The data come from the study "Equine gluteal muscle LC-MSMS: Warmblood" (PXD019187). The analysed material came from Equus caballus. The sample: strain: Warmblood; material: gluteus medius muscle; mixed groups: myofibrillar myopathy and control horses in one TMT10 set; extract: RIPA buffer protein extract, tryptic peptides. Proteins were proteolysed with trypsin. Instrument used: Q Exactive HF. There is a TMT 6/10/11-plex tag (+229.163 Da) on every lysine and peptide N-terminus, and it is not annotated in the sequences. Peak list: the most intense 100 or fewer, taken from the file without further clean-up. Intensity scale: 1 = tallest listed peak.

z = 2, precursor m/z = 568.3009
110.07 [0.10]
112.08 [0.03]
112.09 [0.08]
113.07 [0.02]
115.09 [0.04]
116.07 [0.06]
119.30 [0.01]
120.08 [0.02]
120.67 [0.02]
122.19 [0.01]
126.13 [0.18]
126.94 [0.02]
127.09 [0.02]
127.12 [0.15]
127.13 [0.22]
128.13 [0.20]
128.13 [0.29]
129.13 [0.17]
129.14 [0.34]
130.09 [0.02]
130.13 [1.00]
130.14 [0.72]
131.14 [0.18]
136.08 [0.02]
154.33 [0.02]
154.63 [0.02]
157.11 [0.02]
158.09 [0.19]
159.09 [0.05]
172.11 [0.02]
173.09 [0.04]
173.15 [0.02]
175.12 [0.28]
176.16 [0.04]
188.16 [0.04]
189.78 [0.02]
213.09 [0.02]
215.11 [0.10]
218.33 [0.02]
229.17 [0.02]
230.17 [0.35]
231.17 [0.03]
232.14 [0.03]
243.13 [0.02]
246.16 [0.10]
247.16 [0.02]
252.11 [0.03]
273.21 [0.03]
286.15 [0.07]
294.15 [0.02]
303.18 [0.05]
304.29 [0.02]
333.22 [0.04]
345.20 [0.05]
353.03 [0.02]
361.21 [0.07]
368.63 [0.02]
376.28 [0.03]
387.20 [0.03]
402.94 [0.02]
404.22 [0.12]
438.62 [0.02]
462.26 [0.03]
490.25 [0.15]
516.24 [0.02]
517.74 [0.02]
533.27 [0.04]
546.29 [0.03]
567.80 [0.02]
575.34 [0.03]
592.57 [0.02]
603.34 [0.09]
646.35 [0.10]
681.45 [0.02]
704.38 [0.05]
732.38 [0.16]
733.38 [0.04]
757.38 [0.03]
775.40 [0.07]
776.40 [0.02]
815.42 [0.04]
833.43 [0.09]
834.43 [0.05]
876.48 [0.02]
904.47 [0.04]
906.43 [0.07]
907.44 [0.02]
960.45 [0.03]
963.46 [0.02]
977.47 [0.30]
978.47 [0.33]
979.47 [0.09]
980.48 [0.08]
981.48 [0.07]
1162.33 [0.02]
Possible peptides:
- MELETAGR (99%)
Modified residues: only the fixed ones
Molecular formula: C44[13C]4H83N12[15N]O16S
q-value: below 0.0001
Precursor neutral mass: 1134.587 Da
Order not fixed by the main ion series: none
Ion assignments: [(112.09, "imm. R-17"), (126.13, "reporter ion"), (127.12, "reporter ion"), (127.13, "reporter ion"), (128.13, "reporter ion"), (128.13, "reporter ion"), (129.13, "reporter ion"), (129.14, "reporter ion"), (130.13, "reporter ion"), (130.14, "reporter ion"), (131.14, "reporter ion"), (157.11, "y1-18"), (158.09, "y1-17"), (173.09, "int. TA"), (175.12, "y1"), (215.11, "y2-17"), (230.17, "intact tag"), (231.17, "intact tag M+1"), (232.14, "y2"), (243.13, "int. EL"), (286.15, "y3-17"), (303.18, "y3"), (333.22, "a1"), (361.21, "b1"), (387.20, "y4-17"), (404.22, "y4"), (462.26, "a2"), (490.25, "b2"), (516.24, "y5-17"), (533.27, "y5"), (575.34, "a3"), (603.34, "b3"), (646.35, "y6"), (704.38, "a4"), (732.38, "b4"), (733.38, "b4 M+1"), (757.38, "y7-18"), (775.40, "y7"), (776.40, "y7 M+1"), (815.42, "b5-18"), (833.43, "b5"), (834.43, "b5 M+1"), (876.48, "a6"), (904.47, "b6")]